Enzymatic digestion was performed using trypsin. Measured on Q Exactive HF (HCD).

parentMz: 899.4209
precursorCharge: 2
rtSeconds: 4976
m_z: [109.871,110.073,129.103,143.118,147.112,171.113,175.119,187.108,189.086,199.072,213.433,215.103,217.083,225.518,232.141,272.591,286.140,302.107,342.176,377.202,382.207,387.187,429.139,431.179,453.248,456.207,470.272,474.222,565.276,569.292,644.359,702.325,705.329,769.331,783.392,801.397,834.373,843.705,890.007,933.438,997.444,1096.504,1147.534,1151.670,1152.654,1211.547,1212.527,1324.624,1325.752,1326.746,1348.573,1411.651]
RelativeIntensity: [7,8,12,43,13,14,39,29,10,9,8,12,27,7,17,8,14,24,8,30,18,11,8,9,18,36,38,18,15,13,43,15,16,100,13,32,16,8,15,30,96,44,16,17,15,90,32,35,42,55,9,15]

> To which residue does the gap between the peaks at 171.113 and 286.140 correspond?
A difference of 115.027 is observed; it matches aspartate (D), residue mass 115.027.

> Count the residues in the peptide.
The peptide is 16 residues long.

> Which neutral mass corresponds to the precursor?
The value is 1796.827 Da, the product of (m/z − 1.00728) and 2.

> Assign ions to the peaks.
y1 175.119
y4 565.276
y6 769.331
y8 997.444
y9 1096.504
y10 1211.547
y11 1324.624
y12 1411.651
b2 171.113
b3 286.140
b4 387.187
b5 474.222
b7 702.325
b8 801.397
y6-CH4SO 705.329
y7-CH4SO 834.373
y8-CH4SO 933.438
y10-CH4SO 1147.534
b5-H2O 456.207
b6-H2O 569.292
b8-H2O 783.392
a2 143.118
int DV-CO 187.108
int TS 189.086
int DT-H2O 199.072
int DV 215.103
int DT 217.083

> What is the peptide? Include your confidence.
GIDTSLDVVEGM[Oxidation]QFDR 99%

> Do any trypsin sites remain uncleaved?
None were missed.

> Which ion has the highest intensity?
The identity of the m/z 769.331 peak is y6: the last 6 residues (GMQFDR), charge 1+.

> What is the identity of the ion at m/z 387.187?
m/z 387.187, ion b4, the first 4 residues (GIDT), charge 1+.

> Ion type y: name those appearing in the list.
y1, y4, y6, y8, y9, y10, y11 and y12.